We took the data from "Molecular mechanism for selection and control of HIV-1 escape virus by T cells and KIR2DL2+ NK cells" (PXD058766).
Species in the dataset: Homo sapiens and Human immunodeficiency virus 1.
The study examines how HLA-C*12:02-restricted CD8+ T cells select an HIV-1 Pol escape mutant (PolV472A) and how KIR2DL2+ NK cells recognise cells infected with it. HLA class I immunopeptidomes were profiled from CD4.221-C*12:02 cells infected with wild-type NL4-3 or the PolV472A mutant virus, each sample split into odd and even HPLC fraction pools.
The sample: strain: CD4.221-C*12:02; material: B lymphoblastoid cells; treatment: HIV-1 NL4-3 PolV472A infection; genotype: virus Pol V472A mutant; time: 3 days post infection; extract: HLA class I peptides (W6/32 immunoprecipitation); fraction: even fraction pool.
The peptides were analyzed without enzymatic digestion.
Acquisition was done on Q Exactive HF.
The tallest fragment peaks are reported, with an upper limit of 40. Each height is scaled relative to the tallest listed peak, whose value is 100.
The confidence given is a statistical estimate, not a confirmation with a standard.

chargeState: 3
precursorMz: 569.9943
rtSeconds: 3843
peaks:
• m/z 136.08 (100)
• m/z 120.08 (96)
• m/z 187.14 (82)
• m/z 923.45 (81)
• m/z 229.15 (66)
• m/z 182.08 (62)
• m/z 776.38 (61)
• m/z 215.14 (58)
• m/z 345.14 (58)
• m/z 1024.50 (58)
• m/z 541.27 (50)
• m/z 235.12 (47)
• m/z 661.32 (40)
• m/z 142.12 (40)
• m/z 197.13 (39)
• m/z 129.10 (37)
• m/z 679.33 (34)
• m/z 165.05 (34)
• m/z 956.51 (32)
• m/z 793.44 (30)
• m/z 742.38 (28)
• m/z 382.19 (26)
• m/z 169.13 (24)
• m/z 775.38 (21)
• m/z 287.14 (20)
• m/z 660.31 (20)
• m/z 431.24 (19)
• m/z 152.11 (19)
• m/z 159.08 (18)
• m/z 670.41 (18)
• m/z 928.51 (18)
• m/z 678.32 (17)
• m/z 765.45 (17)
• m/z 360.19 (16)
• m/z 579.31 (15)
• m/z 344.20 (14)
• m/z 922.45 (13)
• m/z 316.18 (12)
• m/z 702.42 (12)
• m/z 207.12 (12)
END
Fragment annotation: y(2) +PL 229.15; y(6) 670.41; b(2) +TG 159.08; b(3) +Q 287.14; y(12)-H2O²⁺ 702.42; imm(F) 120.08; imm(Y) 136.08
Ranked matches:
1) TGQLYSKFLLKAEPL [90%]
Molecular formula: C81H130N18O22
Monoisotopic mass: 1706.9607 Da
Precursor error: +0.2 ppm
Bond coverage: 4 of 14
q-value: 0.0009
Protein: Apolipoprotein B-100 (APOB, P04114)
Apparently also in the isolation window: LTFPHPVYY (2+, m/z 568.79): y(1) 182.08; b(2) 215.14; y(2) 345.14; y(4) 541.27; y(5) 678.32; y(6) 775.38; y(7) 922.45